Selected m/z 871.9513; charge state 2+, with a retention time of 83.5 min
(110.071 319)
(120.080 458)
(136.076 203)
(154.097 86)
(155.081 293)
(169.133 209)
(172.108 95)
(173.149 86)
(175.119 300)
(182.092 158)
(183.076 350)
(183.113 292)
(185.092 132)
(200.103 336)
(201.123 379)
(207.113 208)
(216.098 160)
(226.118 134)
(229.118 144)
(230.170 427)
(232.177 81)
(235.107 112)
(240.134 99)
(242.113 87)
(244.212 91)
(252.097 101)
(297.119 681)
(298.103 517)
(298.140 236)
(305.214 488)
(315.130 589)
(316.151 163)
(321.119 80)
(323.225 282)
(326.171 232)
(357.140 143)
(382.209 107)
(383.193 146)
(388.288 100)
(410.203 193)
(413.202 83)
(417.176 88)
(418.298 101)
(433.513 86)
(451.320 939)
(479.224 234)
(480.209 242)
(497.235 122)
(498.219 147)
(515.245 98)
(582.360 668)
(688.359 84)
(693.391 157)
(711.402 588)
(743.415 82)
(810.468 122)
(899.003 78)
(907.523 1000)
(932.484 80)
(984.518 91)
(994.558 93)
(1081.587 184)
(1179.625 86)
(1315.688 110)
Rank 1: QADLSFSSPVEMK[+304.2071]
Certainty: 0.99
PTMs: a TMTpro tag on K13 | Formula: C70[13C]7H124N16[15N]2O25S | Backbone bonds with an ion: 11 of 12 | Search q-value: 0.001 | Protein match: Heterogeneous nuclear ribonucleoproteins C1/C2 (Hnrnpc, Q9Z204) | Protein's organism: Mus musculus | Measured neutral mass: 1741.888 Da | Residues whose order the peaks leave open: Q1-A2
What each peak is:
120.080,F immonium
172.108,a2
182.092,b2-18
183.076,b2-17
183.113,int LS-18
185.092,int SP
200.103,b2
201.123,int LS
207.113,int SF-28
229.118,int DL
235.107,int SF
297.119,b3-18
298.103,b3-17
298.140,int DLS-18
305.214,tag ion
315.130,b3
316.151,int DLS
326.171,int PVE
410.203,b4-18
413.202,int SPVE
451.320,y1
497.235,b5-18
498.219,b5-17
515.245,b5
582.360,y2
693.391,y3-18
711.402,y3
810.468,y4
907.523,y5
994.558,y6
1081.587,y7
1315.688,y9

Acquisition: Organism of origin: Mus musculus. Experimental condition: material: chondrocytes; extract: total protein (unenriched); fraction: 07. The digest was prepared with trypsin. The instrument used was Orbitrap Fusion Lumos.